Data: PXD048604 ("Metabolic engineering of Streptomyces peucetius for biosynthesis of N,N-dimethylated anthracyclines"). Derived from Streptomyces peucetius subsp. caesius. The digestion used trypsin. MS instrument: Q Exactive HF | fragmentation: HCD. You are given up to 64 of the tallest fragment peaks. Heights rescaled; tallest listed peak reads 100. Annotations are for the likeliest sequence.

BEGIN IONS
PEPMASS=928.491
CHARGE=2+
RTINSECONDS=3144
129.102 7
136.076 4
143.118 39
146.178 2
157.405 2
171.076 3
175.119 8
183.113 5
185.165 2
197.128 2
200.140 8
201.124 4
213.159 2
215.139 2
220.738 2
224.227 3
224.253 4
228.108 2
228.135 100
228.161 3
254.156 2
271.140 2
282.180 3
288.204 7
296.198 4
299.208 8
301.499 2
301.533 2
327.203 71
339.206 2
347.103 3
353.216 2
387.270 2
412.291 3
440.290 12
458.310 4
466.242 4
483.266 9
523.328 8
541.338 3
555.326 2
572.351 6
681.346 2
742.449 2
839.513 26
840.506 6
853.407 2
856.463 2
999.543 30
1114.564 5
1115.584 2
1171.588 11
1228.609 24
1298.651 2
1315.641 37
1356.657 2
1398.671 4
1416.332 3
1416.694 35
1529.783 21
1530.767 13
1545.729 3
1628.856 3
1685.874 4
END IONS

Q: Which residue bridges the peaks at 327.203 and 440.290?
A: A gap of 113.087 fits leucine or isoleucine (L/I), residue mass 113.084.

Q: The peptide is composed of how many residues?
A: The peptide has 18 residues.

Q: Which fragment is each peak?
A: 175.12 = y1+, 288.20 = y2+, 387.27 = y3+, 458.31 = y4+, 572.35 = y5+, 742.45 = y7+, 839.51 = y8+, 999.54 = y9+, 1114.56 = y10+, 1171.59 = y11+, 1228.61 = y12+, 1315.64 = y13+, 1416.69 = y14+, 1529.78 = y15+, 1628.86 = y16+, 1685.87 = y17+, 228.14 = b2+, 327.20 = b3+, 440.29 = b4+, 541.34 = b5+, 1398.67 = b14+, 555.33 = y5-NH3+, 523.33 = b5-H2O+, 143.12 = a1+, 200.14 = a2+, 299.21 = a3+, 412.29 = a4+, 185.17 = internal VL-CO, 197.13 = internal LT-H2O, 213.16 = internal VL, 215.14 = internal LT

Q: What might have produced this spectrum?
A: [Carbamidomethyl]-IGVLTSGGDC[Carbamidomethyl]PGLNAVIR
How sure: 0.85
Other contenders: other 0.15

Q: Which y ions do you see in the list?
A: y1, y2, y3, y4, y5, y7, y8, y9, y10, y11, y12, y13, y14, y15, y16 and y17.